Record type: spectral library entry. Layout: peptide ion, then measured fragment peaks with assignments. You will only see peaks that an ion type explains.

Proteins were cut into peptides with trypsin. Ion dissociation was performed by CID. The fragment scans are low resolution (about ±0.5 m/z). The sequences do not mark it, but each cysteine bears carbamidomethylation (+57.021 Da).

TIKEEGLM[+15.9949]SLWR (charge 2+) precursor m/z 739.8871
472.11 (19.6) = b4
561.07 (20.0) = y4
600.97 (50.1) = b5
632.67 (100.0) = y10 2+
640.21 (23.0) = b6-H2O
691.14 (14.8) = y5-NH3
708.29 (94.5) = y5
709.11 (27.7) = y5 M+1
730.51 (52.7) = precursor-H2O 2+
878.19 (37.9) = y7
879.13 (19.3) = y7 M+1
1007.23 (25.2) = y8
1136.19 (31.5) = y9
1137.22 (25.0) = y9 M+1
Estimated probability: 0.98